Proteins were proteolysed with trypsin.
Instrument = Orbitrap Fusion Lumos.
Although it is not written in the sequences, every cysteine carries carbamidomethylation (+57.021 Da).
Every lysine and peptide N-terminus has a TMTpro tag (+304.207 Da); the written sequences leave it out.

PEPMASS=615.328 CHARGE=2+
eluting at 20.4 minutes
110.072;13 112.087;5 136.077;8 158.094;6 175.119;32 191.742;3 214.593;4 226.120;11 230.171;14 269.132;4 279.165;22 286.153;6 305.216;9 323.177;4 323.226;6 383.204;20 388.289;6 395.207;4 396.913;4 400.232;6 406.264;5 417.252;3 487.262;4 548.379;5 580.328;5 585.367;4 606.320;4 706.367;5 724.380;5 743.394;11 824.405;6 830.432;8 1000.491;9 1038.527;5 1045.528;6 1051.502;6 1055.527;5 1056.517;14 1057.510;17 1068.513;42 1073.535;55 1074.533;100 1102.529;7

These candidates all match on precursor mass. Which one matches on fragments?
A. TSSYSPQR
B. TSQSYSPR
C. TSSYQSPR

A, peptide TSSYSPQR.

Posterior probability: 98%
Annotated peaks: {"175.119": "y1", "383.204": "y3-NH3", "743.394": "b4", "305.216": "whole tag", "830.432": "b5", "136.077": "Imm-Y", "158.094": "y1-NH3", "286.153": "y2-NH3", "400.232": "y3", "824.405": "y7", "580.328": "b3", "1055.527": "b7", "112.087": "Imm-R-NH3", "406.264": "b1", "606.320": "p-H2O^2", "487.262": "y4"}